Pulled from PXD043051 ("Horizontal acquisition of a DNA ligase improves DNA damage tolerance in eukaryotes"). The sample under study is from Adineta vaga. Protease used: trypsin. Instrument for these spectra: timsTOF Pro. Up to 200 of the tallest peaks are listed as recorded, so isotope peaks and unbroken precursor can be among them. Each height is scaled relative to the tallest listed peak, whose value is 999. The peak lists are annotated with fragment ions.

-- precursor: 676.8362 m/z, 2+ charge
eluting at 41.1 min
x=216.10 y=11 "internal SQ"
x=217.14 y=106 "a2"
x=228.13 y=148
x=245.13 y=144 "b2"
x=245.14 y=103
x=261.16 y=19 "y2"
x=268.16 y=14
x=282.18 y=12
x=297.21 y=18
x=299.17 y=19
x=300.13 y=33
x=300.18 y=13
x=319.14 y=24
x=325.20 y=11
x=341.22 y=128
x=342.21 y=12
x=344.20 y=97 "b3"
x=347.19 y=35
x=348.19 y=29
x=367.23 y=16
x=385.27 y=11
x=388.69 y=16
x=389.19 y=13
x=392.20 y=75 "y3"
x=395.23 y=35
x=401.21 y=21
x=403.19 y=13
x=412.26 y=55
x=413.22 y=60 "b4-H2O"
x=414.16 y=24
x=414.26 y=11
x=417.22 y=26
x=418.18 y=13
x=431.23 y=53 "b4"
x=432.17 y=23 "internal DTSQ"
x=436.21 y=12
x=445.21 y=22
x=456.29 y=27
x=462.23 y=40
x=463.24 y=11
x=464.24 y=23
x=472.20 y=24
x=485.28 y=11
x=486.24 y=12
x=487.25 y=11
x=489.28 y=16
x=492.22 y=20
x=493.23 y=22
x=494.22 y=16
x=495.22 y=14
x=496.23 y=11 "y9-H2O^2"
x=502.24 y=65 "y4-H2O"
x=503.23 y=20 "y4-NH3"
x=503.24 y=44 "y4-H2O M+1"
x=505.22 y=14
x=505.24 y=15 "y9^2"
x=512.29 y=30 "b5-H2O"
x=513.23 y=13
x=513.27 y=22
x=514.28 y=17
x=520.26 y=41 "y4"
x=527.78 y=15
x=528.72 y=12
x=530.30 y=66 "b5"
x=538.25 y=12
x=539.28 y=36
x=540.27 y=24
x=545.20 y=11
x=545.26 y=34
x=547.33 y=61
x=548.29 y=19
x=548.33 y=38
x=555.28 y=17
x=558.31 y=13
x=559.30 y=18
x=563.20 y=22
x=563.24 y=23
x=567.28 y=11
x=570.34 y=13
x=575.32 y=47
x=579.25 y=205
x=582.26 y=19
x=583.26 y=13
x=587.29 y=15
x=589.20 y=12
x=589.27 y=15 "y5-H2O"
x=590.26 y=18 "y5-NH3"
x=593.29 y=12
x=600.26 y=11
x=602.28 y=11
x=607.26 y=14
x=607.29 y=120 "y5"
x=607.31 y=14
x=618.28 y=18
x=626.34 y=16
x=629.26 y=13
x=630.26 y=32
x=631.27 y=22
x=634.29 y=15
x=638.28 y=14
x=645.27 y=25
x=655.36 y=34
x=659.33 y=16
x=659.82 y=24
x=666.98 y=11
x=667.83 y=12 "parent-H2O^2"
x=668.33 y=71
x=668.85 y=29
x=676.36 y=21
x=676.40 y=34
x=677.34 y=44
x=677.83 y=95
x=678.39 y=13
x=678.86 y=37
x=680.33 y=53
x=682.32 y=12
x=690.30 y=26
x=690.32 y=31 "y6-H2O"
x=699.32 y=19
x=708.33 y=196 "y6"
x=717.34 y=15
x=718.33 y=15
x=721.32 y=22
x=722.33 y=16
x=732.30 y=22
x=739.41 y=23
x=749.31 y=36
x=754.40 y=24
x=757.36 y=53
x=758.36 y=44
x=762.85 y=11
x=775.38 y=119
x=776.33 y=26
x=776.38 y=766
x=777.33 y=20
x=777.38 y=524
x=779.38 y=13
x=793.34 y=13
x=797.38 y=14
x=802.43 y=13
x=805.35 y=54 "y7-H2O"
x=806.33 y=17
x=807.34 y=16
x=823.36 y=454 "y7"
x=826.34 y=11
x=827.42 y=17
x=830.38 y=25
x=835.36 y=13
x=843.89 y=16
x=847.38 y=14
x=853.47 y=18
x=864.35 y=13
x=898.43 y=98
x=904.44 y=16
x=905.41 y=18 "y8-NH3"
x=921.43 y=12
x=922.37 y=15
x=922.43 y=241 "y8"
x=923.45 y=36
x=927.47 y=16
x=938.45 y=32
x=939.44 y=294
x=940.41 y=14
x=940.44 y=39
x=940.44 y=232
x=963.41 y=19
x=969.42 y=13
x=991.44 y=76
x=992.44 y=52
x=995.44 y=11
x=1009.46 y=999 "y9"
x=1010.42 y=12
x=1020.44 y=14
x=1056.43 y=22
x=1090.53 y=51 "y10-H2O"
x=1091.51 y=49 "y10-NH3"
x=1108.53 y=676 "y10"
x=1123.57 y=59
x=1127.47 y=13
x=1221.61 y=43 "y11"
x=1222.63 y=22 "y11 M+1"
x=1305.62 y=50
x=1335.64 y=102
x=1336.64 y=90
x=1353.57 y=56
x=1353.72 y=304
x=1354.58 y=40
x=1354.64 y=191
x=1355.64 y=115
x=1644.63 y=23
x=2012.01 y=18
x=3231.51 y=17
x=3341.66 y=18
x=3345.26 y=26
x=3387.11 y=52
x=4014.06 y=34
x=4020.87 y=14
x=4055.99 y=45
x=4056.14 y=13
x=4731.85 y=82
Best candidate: MIVSVDTSQMNK - 0.99
Modified residues: none; Elemental formula: C55H97N15O20S2; Explained intensity: 36%; Cleavages seen: 10 of 11; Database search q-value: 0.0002; Neutral mass: 1351.658 Da